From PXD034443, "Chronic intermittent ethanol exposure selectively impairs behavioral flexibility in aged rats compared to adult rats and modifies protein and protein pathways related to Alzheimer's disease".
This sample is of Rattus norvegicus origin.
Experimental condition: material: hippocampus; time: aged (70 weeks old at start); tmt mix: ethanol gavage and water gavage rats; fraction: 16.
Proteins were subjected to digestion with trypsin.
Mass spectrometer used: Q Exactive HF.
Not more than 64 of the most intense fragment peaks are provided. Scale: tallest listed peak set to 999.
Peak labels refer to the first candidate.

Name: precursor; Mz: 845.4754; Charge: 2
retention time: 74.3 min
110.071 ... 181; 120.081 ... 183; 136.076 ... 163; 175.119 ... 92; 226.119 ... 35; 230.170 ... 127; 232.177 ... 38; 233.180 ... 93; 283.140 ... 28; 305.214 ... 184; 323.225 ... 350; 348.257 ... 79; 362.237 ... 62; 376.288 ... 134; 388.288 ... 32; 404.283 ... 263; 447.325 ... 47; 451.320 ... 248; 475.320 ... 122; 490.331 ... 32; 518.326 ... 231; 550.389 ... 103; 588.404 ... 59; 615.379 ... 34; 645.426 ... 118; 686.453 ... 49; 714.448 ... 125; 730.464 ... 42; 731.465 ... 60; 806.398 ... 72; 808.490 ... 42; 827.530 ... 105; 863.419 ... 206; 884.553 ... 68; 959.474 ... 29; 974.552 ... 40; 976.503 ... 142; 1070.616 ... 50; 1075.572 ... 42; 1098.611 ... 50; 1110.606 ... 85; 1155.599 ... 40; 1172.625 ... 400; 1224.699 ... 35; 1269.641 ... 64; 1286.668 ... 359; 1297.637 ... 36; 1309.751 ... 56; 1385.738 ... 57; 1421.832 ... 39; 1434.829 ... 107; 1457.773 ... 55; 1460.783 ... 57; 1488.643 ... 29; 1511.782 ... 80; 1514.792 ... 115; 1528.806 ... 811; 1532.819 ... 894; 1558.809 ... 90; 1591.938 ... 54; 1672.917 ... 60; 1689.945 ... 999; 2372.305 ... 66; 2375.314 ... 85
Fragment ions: {"precursor": 1689.945, "y_10": 1172.625, "y_11": 1286.668, "b_1": 404.283, "b_2": 518.326, "y_7": 863.419, "tag ion": 305.214, "F immonium": 120.081, "y_8": 976.503, "a_1": 376.288, "b_4": 714.448, "b_5": 827.530, "y_1": 175.119, "y_6": 806.398, "b_6": 884.553, "y_11-NH3": 1269.641, "a_4": 686.453, "y_9": 1075.572, "y_10-NH3": 1155.599, "b_3": 615.379, "a_2": 490.331, "y_8-NH3": 959.474, "int. GPQ": 283.140}
Putative peptide: (+304.21)-VNPVLGPQMFQR (confidence 99%)
Modifications: a TMTpro tag on the N-terminus | Formula: C70[13C]7H125N19[15N]2O19S | Theoretical neutral mass: 1688.9357 Da | Precursor error: +0.3 ppm | Matched intensity: 44% | Order taken from the database: P7-Q11